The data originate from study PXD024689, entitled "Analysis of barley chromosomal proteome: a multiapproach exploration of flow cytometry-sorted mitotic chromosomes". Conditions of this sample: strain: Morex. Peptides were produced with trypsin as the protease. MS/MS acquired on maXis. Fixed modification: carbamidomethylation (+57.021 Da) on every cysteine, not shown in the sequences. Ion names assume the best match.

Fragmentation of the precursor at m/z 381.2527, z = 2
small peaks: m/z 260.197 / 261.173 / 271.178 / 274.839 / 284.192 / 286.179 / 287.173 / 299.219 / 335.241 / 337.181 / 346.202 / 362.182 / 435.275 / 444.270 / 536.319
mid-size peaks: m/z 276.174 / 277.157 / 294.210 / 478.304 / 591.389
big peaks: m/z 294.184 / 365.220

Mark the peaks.
y2 +FK: 294.18
y3 +A: 365.22
y4 +L: 478.30
y5 +I: 591.39
y2-H2O: 276.17
y2-NH3: 277.16

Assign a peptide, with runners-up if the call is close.
GLILAFK, very strong, 99%

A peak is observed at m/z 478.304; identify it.
That peak, m/z 478.304, is y4: the last 4 residues (LAFK), charge 1+.

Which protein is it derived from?
Predicted protein (LOC123427127, F2DIB4), residues 242 to 248; it is shared, with other genes numbering 2.